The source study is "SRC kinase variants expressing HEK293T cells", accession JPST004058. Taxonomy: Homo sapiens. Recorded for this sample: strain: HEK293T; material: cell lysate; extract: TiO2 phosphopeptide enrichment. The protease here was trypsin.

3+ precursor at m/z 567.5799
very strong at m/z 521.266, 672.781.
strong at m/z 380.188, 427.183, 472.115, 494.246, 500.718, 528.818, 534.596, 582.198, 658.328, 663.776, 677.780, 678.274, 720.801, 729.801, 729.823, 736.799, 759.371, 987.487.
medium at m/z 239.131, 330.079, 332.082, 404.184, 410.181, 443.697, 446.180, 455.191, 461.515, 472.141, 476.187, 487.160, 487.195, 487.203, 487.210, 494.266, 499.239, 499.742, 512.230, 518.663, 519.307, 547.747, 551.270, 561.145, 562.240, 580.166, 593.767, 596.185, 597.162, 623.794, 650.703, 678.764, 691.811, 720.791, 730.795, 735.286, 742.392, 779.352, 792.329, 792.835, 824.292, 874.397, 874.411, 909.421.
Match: ELNY[Phospho]NLDTHTSTGR
Est. probability: 99%
Elemental formula: C67H106N21O29P | Calculated mass: 1699.7203 Da | Precursor mass error: -1.4 ppm | Bonds covered: 8 of 13 | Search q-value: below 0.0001 | From protein: Protein diaphanous homolog 3 (DIAPH3, Q9NSV4) | Species: Homo sapiens | Measured neutral mass: 1699.718 Da | Order not shown by the fragments: E1-L2, T10-R14
Peak annotations: 521.266 is y5, 672.781 is y11²⁺, 729.801 is y12²⁺, 663.776 is y11-H2O²⁺, 582.198 is b4-H2O, 658.328 is y6, 494.246 is y9²⁺, 987.487 is y9, 720.801 is y12-H2O²⁺, 380.188 is y7²⁺, 759.371 is y7, 874.397 is y8, 551.270 is y10²⁺, 455.191 is int. DTHT